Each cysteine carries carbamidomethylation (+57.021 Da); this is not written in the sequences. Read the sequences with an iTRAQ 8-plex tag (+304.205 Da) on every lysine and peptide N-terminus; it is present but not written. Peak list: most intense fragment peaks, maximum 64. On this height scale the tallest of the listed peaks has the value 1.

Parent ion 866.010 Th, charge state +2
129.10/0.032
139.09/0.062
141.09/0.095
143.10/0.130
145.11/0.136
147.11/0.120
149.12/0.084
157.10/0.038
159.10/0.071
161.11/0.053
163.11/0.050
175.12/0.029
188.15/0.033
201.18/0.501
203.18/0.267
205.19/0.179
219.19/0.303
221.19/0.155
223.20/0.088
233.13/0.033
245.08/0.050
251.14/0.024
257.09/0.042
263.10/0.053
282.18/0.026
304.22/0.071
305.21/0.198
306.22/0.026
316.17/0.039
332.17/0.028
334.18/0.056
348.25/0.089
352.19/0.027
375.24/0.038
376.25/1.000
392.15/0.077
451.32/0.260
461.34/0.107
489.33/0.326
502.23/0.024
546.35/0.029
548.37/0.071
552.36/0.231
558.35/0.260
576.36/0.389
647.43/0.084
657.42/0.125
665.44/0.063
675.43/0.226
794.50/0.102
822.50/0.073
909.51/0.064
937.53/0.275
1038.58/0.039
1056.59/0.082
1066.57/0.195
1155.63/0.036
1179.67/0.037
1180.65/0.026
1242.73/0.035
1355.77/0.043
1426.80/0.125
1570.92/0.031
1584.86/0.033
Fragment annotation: 451.32 y1 +K; 552.36 y2 +T; 665.44 y3 +L; 794.50 y4 +E; 909.51 y5 +D; 1056.59 y6 +F; 1355.77 y9 +LSV; 376.25 b1 +A; 489.33 b2 +L; 576.36 b3 +S; 675.43 b4 +V; 822.50 b5 +F; 937.53 b6 +D; 1066.57 b7 +E; 1179.67 b8 +L; 647.43 y3-H2O; 1038.58 y6-H2O; 558.35 b3-H2O; 657.42 b4-H2O; 348.25 a1; 461.34 a2; 548.37 a3; 245.08 internal-DE; 263.10 internal-FD
Call: ALSVFDELTK (0.99)
Modifications: only the fixed ones; Theoretical neutral mass: 1730.0076 Da; Intensity explained: 55%; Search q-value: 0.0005; Source protein: Large ribosomal subunit protein uL2c (rpl2, A0T0I1); Position in protein: 17-26; Precursor neutral mass: 1730.005 Da; Order not shown by the fragments: none

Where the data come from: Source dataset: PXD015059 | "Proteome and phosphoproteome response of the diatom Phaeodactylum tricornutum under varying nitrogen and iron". The sample was obtained from Phaeodactylum tricornutum. Experimental condition: material: cells. Protease for the digest: trypsin. The instrument used was LTQ Orbitrap Velos.